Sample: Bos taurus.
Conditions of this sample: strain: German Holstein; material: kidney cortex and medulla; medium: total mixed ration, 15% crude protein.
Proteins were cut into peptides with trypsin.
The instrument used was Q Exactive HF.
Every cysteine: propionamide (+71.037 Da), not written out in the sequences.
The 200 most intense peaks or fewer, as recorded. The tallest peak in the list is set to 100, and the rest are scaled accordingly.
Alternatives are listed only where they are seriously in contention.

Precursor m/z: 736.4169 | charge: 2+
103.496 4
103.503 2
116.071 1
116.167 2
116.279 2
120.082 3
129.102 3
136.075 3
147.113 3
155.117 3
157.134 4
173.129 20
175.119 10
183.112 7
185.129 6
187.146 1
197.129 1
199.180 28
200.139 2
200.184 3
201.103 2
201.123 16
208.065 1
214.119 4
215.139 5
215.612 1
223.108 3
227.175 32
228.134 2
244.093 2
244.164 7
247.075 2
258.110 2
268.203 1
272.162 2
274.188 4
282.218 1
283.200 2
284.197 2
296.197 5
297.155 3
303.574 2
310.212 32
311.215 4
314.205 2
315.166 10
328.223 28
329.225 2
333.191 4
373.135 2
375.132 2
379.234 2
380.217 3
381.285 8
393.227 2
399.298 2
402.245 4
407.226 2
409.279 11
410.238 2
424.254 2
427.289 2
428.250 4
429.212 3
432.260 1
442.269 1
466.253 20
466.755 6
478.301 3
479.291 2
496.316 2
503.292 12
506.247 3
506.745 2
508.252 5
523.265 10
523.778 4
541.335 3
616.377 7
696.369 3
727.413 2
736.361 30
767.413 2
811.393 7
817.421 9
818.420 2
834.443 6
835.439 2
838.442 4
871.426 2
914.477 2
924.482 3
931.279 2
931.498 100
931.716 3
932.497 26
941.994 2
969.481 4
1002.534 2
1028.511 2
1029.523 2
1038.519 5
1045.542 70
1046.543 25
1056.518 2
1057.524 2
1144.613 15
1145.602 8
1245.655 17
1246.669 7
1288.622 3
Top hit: LLTVNPW(diox)LTQVR (confidence 90%)
Elemental formula: C67H110N18O19
Intensity explained: 73%
Backbone bonds with an ion: 10 of 11
Source protein: Low-density lipoprotein receptor-related protein 2 (LRP2, F1N6H1)
Residues: 4305-4316
Taxon: Bos taurus
Neutral mass: 1470.819 Da
Fragment annotation:
931.498,y7
1045.542,y8
227.175,b2
310.212,b3-H2O
199.180,a2
328.223,b3
932.497,y7+i
1046.543,y8+i
466.253,y7^2
173.129,internal TV-CO
1245.655,y10
201.123,internal TV
1144.613,y9
503.292,y4
409.279,b4-H2O
315.166,internal TVN
175.119,y1
817.421,y6-NH3
616.377,y5
183.112,internal TV-H2O
834.443,y6
466.755,y7^2+i
296.197,internal LTV-H2O
215.139,internal LT
274.188,y2
838.442,b7-H2O
214.119,internal VN
428.250,internal LTVN
402.245,y3
311.215,b3-H2O+i
541.335,b5
200.184,a2+i
297.155,internal TVN-H2O
429.212,internal PW(diox)L
914.477,y7-NH3
1028.511,y8-NH3
727.413,parent-H2O^2
329.225,b3+i
228.134,internal QV
818.420,y6-NH3+i
1029.523,y8-NH3+i
399.298,a4
835.439,y6+i
314.205,internal LTV
427.289,b4
200.139,internal QV-CO
442.269,internal LTQV
187.146,internal LT-CO
197.129,internal LT-H2O